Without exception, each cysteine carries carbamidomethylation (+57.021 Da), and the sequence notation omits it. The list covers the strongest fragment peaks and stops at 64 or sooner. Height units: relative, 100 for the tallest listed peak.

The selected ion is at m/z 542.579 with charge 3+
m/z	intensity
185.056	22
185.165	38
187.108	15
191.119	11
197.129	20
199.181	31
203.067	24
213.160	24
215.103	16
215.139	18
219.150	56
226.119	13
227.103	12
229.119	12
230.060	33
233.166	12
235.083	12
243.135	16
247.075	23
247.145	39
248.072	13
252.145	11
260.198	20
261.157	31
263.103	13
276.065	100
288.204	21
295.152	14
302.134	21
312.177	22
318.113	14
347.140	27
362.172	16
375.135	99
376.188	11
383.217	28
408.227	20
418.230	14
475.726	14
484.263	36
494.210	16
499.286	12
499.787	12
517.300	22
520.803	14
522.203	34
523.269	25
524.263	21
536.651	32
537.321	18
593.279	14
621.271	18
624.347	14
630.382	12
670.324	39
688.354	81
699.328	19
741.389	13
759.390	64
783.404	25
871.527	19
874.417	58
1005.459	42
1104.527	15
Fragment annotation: 312.177 y2 +HR, 383.217 y3 +A, 484.263 y4 +T, 688.354 y6 +FG, 759.390 y7 +A, 874.417 y8 +D, 1005.459 y9 +M, 1104.527 y10 +V, 276.065 b2 +CD, 375.135 b3 +V, 522.203 b4 +F, 621.271 b5 +V, 295.152 y2-NH3, 523.269 y5-H2O, 524.263 y5-NH3, 248.072 a2, 347.140 a3, 494.210 a4, 593.279 a5, 187.108 internal DV-CO, 215.103 internal DV, 219.150 internal VF-CO, 247.075 internal MD, 247.145 internal VF, 318.113 internal MDA, 362.172 internal DVF
Candidates:
1. CDVFVMDAFGTAHR (99%)
Mods: only the fixed ones
Chemical formula: C70H104N20O21S2
Calculated monoisotopic mass: 1624.7126 Da
Explained intensity: 56%
Backbone bonds with an ion: 10 of 13
Cleavage: one end was not made by the enzyme

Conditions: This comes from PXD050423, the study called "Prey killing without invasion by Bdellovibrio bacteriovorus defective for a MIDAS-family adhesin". The sample: organism: Escherichia coli prey with Bdellovibrio bacteriovorus predator; strain: B. bacteriovorus HD100 Δbd0875 on E. coli S17-1; material: empty bdelloplasts enriched by Percoll gradient; genotype: predator deletion of bd0875 (MIDAS adhesin). Digestion was done with trypsin. Acquisition details: instrument Q Exactive, fragmentation HCD.